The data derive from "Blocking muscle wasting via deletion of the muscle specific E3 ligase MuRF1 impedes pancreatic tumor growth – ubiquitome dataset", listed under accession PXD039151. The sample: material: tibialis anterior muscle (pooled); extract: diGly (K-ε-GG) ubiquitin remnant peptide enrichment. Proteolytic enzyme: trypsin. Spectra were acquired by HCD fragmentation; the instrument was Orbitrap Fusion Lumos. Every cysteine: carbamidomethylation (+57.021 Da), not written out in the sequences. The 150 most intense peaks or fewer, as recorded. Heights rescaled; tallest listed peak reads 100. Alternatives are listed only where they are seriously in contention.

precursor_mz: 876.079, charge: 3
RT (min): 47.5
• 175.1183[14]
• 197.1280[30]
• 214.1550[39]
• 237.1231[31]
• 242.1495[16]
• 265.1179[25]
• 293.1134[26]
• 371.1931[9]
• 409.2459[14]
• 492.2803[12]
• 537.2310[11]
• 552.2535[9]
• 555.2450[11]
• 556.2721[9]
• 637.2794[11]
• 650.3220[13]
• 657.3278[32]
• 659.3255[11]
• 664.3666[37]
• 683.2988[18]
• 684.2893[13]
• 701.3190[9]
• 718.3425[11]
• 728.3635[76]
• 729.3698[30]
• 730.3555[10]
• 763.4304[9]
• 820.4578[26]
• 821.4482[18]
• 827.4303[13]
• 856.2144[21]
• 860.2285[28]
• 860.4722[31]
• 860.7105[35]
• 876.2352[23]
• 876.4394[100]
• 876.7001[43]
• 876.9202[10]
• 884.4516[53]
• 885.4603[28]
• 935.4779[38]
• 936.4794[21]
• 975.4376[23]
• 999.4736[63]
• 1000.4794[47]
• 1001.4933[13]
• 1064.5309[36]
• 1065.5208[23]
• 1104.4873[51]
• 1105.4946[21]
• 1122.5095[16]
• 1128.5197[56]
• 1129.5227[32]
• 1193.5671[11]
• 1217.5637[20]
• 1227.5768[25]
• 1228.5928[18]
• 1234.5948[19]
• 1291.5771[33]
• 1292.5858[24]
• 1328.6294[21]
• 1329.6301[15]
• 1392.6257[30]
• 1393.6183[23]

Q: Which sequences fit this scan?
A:
#1 QLENSEKYEITYEDGVATM[Oxidation]YVK, 0.99

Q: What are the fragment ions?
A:
409.2459,y3
556.2721,y4
657.3278,y5
728.3635,y6
827.4303,y7
884.4516,y8
999.4736,y9
1128.5197,y10
1291.5771,y11
1392.6257,y12
242.1495,b2
371.1931,b3
701.3190,b6
1234.5948,b10
492.2803,y4-64
664.3666,y6-64
763.4304,y7-64
820.4578,y8-64
935.4779,y9-64
637.2794,y11-18^2
1328.6294,y12-64
555.2450,b5-17
683.2988,b6-18
684.2893,b6-17
975.4376,b8-17
1104.4873,b9-17
552.2535,b9-18^2
1217.5637,b10-17
659.3255,b11-18^2
214.1550,a2
237.1231,internal-TY-28
265.1179,internal-TY
293.1134,internal-YE
729.3698,y6+i
885.4603,y8+i
936.4794,y9-64+i
1000.4794,y9+i
1105.4946,b9-17+i
1129.5227,y10+i
1292.5858,y11+i
1329.6301,y12-64+i
1393.6183,y12+i

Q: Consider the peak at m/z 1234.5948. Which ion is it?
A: Assignment for m/z 1234.5948: b10, i.e. the first 10 residues (QLENSEKYEI), charge 1+.